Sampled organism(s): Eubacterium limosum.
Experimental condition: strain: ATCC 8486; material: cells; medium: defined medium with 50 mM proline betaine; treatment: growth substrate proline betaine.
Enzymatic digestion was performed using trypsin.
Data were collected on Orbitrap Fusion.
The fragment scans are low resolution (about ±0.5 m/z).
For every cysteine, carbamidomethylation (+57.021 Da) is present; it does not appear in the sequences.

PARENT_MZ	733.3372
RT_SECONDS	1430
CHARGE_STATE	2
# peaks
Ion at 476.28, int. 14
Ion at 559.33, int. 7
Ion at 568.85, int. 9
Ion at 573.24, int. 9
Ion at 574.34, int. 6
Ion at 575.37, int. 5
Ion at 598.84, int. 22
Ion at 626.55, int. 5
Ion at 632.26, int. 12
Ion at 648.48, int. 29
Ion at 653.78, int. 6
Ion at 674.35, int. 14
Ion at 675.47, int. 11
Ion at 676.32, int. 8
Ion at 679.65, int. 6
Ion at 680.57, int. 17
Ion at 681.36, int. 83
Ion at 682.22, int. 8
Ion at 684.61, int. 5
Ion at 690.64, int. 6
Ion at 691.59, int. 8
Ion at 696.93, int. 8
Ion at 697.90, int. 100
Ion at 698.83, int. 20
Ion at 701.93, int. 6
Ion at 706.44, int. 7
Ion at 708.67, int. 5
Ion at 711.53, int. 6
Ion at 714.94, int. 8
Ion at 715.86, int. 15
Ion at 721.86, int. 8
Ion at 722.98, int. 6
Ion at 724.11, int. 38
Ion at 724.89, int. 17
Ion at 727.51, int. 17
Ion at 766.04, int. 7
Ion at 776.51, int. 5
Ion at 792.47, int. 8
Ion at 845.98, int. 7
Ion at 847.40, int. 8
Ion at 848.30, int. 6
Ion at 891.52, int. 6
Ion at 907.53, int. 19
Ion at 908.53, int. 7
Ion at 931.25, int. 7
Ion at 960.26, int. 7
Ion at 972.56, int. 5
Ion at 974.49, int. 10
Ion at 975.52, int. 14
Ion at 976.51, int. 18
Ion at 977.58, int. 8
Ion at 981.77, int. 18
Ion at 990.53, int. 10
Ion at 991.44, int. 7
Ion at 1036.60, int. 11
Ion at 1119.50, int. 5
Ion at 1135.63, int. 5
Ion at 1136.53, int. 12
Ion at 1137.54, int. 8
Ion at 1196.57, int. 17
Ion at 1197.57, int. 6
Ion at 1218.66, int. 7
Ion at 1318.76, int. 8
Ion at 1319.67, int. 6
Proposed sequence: GIVCEN(+0.98)CGVEVTK [almost certain, 99%]
Formula: C59H100N16O23S2 | Error: +0.7 ppm | Explained intensity: 30% | Backbone bonds with an ion: 10 of 12 | Source protein: DNA-directed RNA polymerase subunit beta' (rpoC, A0ABT5US91) | Location: 73-85 | Taxon: Eubacterium limosum | Precursor neutral mass: 1464.660 Da
Identified fragments: y(4) 476.28 | y(6) 632.26 | y(7) 792.47 | y(8) 907.53 | y(9) 1036.60 | y(10) 1196.57 | y(10)^2 598.84 | y(11)^2 648.48 | b(5) 559.33 | b(6) 674.35 | b(8) 891.52 | b(9) 990.53 | b(10) 1119.50 | b(11) 1218.66 | b(9)-H2O 972.56 | p-H2O^2 724.11 | y(8)+i 908.53 | b(9)+i 991.44 | y(10)+i 1197.57